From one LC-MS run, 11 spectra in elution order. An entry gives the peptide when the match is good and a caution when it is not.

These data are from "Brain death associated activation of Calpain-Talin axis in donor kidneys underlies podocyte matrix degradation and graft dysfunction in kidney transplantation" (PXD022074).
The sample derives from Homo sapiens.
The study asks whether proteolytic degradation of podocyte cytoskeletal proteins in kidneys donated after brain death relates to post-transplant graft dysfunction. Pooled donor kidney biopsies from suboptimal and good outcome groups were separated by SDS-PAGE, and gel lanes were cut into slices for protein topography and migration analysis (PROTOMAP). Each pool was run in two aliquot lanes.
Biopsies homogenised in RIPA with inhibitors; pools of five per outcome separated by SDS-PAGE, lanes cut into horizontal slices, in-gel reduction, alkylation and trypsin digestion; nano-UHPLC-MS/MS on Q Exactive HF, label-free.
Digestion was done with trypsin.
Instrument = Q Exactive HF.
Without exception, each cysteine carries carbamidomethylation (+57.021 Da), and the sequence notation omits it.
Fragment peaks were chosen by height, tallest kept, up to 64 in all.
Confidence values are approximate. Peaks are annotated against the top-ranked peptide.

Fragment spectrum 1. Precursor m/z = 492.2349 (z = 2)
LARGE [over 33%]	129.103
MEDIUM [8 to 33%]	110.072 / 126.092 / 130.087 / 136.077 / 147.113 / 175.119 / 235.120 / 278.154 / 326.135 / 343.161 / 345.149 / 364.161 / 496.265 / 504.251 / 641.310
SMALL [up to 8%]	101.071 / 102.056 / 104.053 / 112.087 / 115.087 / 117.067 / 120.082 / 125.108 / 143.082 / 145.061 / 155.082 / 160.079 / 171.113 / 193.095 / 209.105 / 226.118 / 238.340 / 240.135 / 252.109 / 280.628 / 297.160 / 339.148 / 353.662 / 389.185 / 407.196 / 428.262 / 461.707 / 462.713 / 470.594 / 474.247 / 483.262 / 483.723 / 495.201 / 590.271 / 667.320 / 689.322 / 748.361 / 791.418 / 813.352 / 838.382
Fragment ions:
129.103: y1-H2O
147.113: y1
641.310: y5
130.087: y1-NH3
110.072: immonium H
343.161: b3
278.154: y2
345.149: b6-NH3++
364.161: int PHE
326.135: b3-NH3
353.662: b6++
389.185: y3-H2O
171.113: b1
102.056: immonium E
813.352: y7
483.723: p-NH3++
280.628: b5-NH3++
495.201: int PHEM
407.196: y3
104.053: immonium M
Top candidate: [Acetyl]-KGDPHEMK
Match confidence: 0.85
Bond coverage: 5 of 7 | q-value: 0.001 | From protein: NADH dehydrogenase [ubiquinone] 1 alpha subcomplex subunit 10, mitochondrial (NDUFA10, O95299)

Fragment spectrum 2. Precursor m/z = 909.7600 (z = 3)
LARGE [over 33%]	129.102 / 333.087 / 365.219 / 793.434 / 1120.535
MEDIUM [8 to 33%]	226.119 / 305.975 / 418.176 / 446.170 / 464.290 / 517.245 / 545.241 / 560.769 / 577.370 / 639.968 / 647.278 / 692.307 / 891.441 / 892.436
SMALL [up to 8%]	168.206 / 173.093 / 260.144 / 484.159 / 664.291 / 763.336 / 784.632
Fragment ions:
1120.535: y10
793.434: y7
560.769: y10++
891.441: y8-NH3
226.119: b3-H2O
173.093: b2
Top candidate: ATAEKVNQDMCMKVPDDPEHLAAR with an M+1 precursor
Match confidence: 0.45
Next best: ATAEKVN[Deamidated]QDMCMKVPDDPEHLAAR (0.10)
Deamidation and a 13C precursor both add about 1 Da.

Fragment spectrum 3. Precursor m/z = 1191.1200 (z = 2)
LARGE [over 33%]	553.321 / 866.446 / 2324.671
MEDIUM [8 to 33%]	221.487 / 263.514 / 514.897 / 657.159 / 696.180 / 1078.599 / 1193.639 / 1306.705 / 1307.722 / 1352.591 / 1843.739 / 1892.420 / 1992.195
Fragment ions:
866.446: y7
553.321: y4
1078.599: y9
1306.705: y11
1193.639: y10
Top candidate: AGGMATTGKEAVLDVIPTDIHQR with an M+1 precursor
Match confidence: 0.60

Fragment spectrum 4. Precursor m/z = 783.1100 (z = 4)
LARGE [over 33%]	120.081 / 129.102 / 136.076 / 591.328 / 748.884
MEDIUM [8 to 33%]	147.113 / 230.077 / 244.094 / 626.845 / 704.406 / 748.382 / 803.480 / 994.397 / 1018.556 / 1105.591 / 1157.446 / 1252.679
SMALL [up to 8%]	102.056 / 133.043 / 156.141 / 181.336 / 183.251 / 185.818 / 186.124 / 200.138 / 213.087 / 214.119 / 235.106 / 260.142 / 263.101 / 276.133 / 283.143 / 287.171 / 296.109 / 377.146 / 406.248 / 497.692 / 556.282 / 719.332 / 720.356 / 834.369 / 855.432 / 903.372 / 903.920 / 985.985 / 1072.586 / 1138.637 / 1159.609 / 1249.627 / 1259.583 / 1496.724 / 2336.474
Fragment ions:
136.076: immonium Y
120.081: immonium F
591.328: y5
129.102: y1-H2O
748.884: y14++ M+1
704.406: y6
748.382: y14++
1157.446: b10
147.113: y1
230.077: int DN
994.397: b9
1105.591: y10
244.094: int GGE
803.480: y7
626.845: y11++
1252.679: y11
1018.556: y9
133.043: immonium C(cam)
719.332: b7
200.138: b2
406.248: y3
377.146: int FDN
287.171: b3
213.087: int PD
260.142: int MK
263.101: int FD
497.692: b9++
834.369: b8
985.985: y18++
186.124: int NV-CO
235.106: int FS
556.282: b6
102.056: immonium E
214.119: int NV
Top candidate: KASPDGYDCYFDNVGGEFSNTVIGQMKK with an M+2 precursor
Match confidence: 0.85
Next best: KASPDGYDCYFDN[Deamidated]VGGEFSNTVIGQMKK with an M+1 precursor (0.10)
Deamidation and a 13C precursor both add about 1 Da.
Bond coverage: 16 of 27 | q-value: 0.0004 | From protein: Prostaglandin reductase 1 (PTGR1, Q14914)

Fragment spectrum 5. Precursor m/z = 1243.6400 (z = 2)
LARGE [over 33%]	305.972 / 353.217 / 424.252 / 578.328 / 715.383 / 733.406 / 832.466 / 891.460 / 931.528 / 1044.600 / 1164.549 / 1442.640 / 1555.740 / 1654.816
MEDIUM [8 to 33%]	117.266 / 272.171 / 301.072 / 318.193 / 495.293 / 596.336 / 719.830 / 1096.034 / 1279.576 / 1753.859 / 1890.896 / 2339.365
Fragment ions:
832.466: b9
1654.816: y15
1555.740: y14
733.406: b8
1442.640: y13
931.528: b10
1164.549: y11
891.460: y8
424.252: b5
353.217: b4
1044.600: b11
715.383: b8-H2O
578.328: b7-H2O
1753.859: y16
1279.576: y12
495.293: b6
272.171: y2
1890.896: y17
1096.034: y21++
596.336: b7
Top candidate: [Delta:H(2)C(2)]-LGVGAATHVVIYDASDQGLYSAPR
Match confidence: 0.90
Bond coverage: 13 of 23 | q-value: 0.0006 | From protein: 3-mercaptopyruvate sulfurtransferase (MPST, P25325)

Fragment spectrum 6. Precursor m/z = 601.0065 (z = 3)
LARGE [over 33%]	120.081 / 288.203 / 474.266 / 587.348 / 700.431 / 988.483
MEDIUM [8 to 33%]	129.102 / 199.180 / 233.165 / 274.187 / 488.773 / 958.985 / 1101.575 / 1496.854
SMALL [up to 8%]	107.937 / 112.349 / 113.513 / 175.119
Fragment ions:
288.203: y2
120.081: immonium F
700.431: y6
587.348: y5
474.266: y4
988.483: b9
233.165: a2
1101.575: b10
175.119: y1
Top candidate: IFDVRN[Deamidated]GGQILIADLR
Match confidence: 0.85
Next best: IFDVRNGGQ[Deamidated]ILIADLR (0.05)
Bond coverage: 6 of 15 | From protein: Protein SEC13 homolog (SEC13, P55735)

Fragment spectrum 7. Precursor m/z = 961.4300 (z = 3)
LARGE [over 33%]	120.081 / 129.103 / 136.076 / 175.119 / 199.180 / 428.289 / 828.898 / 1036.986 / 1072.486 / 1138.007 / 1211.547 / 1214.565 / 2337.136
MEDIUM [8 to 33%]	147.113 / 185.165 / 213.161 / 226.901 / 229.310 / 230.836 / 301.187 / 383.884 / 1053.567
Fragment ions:
120.081: immonium F
1138.007: y20++
1072.486: y19++
1036.986: y18++
1211.547: y21++
828.898: y14++
175.119: y1
Top candidate: M[Oxidation]PNTFMAVAMDLCDRDSPFGSIHPR with an M+1 precursor
Match confidence: 0.50
Next best: M[Oxidation]PN[Deamidated]TFMAVAMDLCDRDSPFGSIHPR (0.40)
Deamidation and a 13C precursor both add about 1 Da.
From protein: Sialate O-acetylesterase (SIAE, Q9HAT2)

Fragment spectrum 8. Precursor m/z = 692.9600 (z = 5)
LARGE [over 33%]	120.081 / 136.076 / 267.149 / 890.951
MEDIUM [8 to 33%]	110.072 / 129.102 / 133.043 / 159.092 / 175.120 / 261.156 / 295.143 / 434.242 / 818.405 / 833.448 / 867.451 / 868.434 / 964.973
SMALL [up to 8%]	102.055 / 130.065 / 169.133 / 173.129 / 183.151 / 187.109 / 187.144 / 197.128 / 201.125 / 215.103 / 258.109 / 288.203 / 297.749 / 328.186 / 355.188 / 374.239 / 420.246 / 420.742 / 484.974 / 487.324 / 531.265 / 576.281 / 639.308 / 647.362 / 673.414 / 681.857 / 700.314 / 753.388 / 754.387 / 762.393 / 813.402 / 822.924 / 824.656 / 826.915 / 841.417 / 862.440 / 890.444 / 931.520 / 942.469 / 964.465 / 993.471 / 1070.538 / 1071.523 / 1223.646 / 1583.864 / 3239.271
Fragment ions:
129.102: y1-H2O
133.043: immonium C(cam)
110.072: immonium H
261.156: y2
833.448: y7
434.242: b7++
754.387: b6
374.239: y3
993.471: y8
487.324: y4
673.414: y6
102.055: immonium E
Top candidate: LKDHM[Oxidation]LIPVSMSELEKVDGLLTCCSVLINK with an M+2 precursor
Match confidence: 0.90
Bond coverage: 8 of 29 | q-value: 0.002 | From protein: N(G),N(G)-dimethylarginine dimethylaminohydrolase 1 (DDAH1, O94760)

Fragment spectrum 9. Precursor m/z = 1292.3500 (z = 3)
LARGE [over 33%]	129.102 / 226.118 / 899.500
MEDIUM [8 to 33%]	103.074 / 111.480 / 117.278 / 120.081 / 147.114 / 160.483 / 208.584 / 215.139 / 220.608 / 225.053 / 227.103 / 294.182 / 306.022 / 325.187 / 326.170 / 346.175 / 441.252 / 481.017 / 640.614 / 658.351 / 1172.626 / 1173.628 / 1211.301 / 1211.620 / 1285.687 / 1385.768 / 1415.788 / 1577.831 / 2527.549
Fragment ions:
899.500: y7
129.102: y1-H2O
1173.628: y20++
1285.687: p-H2O+++
1172.626: y10
1577.831: y13
325.187: int PQV
326.170: int VPE
215.139: a2
441.252: y3
346.175: int PTF
294.182: y2
147.114: y1
120.081: immonium F
Top candidate: ELPQVSFVKLEAEGVPEVSEKYEISSVPTFLFFK with an M+2 precursor
Match confidence: 0.55

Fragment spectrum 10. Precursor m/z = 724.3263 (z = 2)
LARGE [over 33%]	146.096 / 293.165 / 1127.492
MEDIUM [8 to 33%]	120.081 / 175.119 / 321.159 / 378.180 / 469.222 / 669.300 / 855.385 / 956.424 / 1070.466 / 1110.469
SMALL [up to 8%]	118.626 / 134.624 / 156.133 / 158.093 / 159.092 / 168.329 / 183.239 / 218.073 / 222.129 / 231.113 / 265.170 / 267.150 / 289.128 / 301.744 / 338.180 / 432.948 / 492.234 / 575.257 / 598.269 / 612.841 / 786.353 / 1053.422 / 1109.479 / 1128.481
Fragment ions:
293.165: a2
146.096: a1
1127.492: y9
855.385: y6
321.159: b2
669.300: y5
1110.469: b9
175.119: y1
378.180: b3
469.222: y3
120.081: immonium F
956.424: y7
1070.466: y8
598.269: y4
575.257: b5-H2O
1109.479: y9-H2O
338.180: y2
159.092: immonium W
158.093: y1-NH3
Top candidate: [Delta:H(2)C(2)]-FFGNTWAEMYR
Match confidence: 0.70

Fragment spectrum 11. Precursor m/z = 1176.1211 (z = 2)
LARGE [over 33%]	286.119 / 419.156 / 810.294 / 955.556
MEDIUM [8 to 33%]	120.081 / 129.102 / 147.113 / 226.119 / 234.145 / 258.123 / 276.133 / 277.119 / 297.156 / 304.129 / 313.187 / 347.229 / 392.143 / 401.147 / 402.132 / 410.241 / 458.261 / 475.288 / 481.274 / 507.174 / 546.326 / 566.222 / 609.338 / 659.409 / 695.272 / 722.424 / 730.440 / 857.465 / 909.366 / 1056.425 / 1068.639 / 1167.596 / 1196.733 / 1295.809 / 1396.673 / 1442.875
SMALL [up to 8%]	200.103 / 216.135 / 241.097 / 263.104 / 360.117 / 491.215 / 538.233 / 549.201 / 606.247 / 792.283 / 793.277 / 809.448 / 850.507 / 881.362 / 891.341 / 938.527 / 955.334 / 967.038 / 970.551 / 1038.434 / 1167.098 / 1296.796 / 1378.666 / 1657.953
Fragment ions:
955.556: y9
419.156: b3
810.294: b6
286.119: b2-H2O
546.326: y5
909.366: b7
1196.733: y11
234.145: y2
1068.639: y10
1442.875: y13
120.081: immonium F
129.102: y1-H2O
1396.673: b11
566.222: b4
297.156: int PQA
276.133: a2
410.241: int IPQA
304.129: b2
347.229: y3
695.272: b5
1167.596: p-NH3++
392.143: int DFE
609.338: int PQAIAQ
1295.809: y12
401.147: b3-H2O
475.288: y4
507.174: int DFED
481.274: int PQAIA
659.409: y6
730.440: y7
313.187: int QAI
1056.425: b8
458.261: y4-NH3
402.132: b3-NH3
277.119: int FE
147.113: y1
226.119: int PQ
200.103: int QA
263.104: int FD
891.341: b7-H2O
881.362: a7
792.283: b6-H2O
538.233: a4
938.527: y9-NH3
1378.666: b11-H2O
216.135: y2-H2O
793.277: b6-NH3
549.201: b4-NH3
491.215: int FEDV
967.038: y17++
1167.098: p-H2O++
Top candidate: [Acetyl]-NFDFEDVFVKIPQAIAQLSK
Match confidence: 0.85
Bond coverage: 17 of 19 | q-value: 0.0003 | From protein: NADH dehydrogenase [ubiquinone] 1 alpha subcomplex subunit 9, mitochondrial (NDUFA9, Q16795)